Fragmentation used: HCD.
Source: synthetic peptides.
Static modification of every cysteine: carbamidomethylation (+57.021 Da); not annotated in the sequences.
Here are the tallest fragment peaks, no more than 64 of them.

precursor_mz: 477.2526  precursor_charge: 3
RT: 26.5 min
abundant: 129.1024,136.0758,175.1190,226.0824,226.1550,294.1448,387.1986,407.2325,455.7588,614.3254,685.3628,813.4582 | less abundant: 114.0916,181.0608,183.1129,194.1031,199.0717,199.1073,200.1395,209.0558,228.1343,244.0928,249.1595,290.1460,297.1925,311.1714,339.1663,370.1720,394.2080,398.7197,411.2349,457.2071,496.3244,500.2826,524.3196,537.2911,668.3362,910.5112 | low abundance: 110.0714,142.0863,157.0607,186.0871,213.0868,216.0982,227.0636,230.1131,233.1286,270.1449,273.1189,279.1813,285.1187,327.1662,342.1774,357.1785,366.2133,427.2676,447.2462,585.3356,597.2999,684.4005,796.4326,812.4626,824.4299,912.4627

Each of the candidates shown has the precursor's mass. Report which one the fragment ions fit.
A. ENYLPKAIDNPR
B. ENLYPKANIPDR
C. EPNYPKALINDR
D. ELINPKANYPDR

B, i.e. ENLYPKANIPDR. b and y ions matched: 8 for A, 14 for B, 2 for C and 4 for D.

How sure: 0.99
Assigned peaks: imm Y = 136.08; y1 = 175.12; AN internal = 186.09; y3²⁺ = 194.10; KA internal = 200.14; PD internal = 213.09; a2 = 216.10; b2-H2O = 226.08; PK internal = 226.16; b2-NH3 = 227.06; NL internal = 228.13; b2 = 244.09; y2-NH3 = 273.12; y2 = 290.15; PKA internal = 297.19; b3-H2O = 339.17; b3 = 357.18; y3-NH3 = 370.17; y3 = 387.20; y7-NH3²⁺ = 398.72; y7²⁺ = 407.23; PKAN internal = 411.23; KANI internal = 427.27; y8-NH3²⁺ = 447.25; y8²⁺ = 455.76; y4 = 500.28; PKANI internal = 524.32; y9²⁺ = 537.29; y5-NH3 = 597.30; y5 = 614.33; y6-NH3 = 668.34; y6 = 685.36; y7-NH3 = 796.43; y7 = 813.46; y8 = 910.51; b8-H2O = 912.46